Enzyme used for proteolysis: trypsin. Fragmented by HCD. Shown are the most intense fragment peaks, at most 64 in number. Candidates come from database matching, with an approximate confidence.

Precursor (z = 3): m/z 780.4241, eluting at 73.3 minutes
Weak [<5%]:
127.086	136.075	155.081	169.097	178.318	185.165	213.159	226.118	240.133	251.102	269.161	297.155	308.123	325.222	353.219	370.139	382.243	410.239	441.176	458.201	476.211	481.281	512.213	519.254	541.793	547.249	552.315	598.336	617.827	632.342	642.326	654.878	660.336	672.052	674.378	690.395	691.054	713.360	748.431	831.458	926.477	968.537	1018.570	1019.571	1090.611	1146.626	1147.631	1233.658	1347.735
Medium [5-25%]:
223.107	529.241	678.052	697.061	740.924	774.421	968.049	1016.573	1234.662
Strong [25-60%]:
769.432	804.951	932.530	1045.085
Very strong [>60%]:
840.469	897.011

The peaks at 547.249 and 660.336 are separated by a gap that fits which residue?
With a residue mass of 113.084, leucine or isoleucine (L/I) matches the gap of 113.087.

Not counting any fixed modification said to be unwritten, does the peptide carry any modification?
No reportable modification.

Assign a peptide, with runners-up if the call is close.
- SYGPAAIAAGTAILRPLGQNGAGGR (99%)

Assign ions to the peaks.
  127.09 GP-CO internal
  136.08 Y immonium
  155.08 GP internal
  169.10 PA internal
  223.11 a(2)
  226.12 GPA internal
  240.13 PAA internal
  251.10 b(2)
  297.16 GPAA internal
  308.12 b(3)
  353.22 PAAI internal
  458.20 b(5)-H2O
  476.21 b(5)
  519.25 a(6)
  529.24 b(6)-H2O
  541.79 y(11)²⁺
  547.25 b(6)
  598.34 y(12)²⁺
  632.34 a(7)
  642.33 b(7)-H2O
  654.88 y(13)²⁺
  660.34 b(7)
  678.05 y(22)³⁺
  690.40 y(14)²⁺
  697.06 y(23)³⁺
  713.36 b(8)-H2O
  740.92 y(15)²⁺
  769.43 y(16)²⁺
  774.42 p-H2O³⁺
  804.95 y(17)²⁺
  831.46 y(18)-H2O²⁺
  840.47 y(18)²⁺
  897.01 y(19)²⁺
  926.48 y(10)
  932.53 y(20)²⁺
  968.05 y(21)²⁺
  1016.57 y(22)²⁺
  1045.09 y(23)²⁺